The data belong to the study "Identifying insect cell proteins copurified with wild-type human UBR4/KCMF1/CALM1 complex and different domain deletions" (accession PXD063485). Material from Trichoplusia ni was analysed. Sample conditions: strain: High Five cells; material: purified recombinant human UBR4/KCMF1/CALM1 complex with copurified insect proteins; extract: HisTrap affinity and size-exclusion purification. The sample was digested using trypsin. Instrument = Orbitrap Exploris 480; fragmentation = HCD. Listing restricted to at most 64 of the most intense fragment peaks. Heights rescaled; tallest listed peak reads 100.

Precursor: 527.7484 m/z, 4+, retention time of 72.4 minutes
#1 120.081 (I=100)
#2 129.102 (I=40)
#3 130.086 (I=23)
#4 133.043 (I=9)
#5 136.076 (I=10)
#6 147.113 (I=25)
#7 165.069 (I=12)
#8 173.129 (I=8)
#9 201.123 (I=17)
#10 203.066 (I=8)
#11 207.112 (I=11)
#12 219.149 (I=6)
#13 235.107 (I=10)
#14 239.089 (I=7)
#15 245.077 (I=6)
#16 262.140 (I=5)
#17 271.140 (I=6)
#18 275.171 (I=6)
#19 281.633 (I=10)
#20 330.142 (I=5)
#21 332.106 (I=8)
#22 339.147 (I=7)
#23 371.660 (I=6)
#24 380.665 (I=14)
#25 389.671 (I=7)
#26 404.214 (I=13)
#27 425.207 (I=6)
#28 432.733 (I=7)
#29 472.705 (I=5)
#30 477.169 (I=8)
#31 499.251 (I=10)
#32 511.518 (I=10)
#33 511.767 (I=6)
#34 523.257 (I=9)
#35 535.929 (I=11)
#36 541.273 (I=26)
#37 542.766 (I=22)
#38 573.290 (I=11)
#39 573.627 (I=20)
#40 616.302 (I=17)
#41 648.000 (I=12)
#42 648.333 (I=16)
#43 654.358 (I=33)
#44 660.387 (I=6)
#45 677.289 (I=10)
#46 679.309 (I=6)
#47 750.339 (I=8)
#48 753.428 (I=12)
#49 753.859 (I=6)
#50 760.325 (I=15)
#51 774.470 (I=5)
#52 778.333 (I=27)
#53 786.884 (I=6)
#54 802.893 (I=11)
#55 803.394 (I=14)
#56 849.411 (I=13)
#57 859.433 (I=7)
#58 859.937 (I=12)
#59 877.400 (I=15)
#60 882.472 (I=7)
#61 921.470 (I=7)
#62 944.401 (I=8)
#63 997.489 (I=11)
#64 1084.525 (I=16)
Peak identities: 147.113 y1 +K, 275.171 y3 +GA, 404.214 y4 +E, 541.273 y5 +H, 271.140 y5++, 654.358 y6 +L, 753.428 y7 +V, 882.472 y8 +E, 997.489 y9 +D, 499.251 y9++, 1084.525 y10 +S, 542.766 y10++, 616.302 y11++ +F, 477.169 b3 +C(cam)C(cam)R, 239.089 b3++, 677.289 b5 +LS, 339.147 b5++, 778.333 b6 +T, 389.671 b6++, 877.400 b7 +V, 129.102 y1-H2O, 130.086 y1-NH3, 201.123 y2-NH3, 432.733 y8-H2O++, 330.142 b5-H2O++, 760.325 b6-H2O, 380.665 b6-H2O++, 133.043 a1, 750.339 a6, 849.411 a7, 523.257 prec-H2O++++, 203.066 SD internal, 207.112 FS-CO internal, 235.107 FS internal, 245.077 DE internal, 332.106 SDE internal, 120.081 imm F
Possible sequences:
#1 C(cam)C(cam)RLSTVFSDEVLHEGAK, probability 90%
Modified residues: carbamidomethylation on C1 and carbamidomethylation on C2; Theoretical neutral mass: 2106.9827 Da; Mass error: -8.6 ppm; Backbone bonds with an ion: 13 of 17; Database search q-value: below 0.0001; Protein match: Maternal protein tudor-like isoform X1 (LOC113498000, A0A7E5VZE7); Order not fixed by the main ion series: C1-R3, L4-S5, G16-A17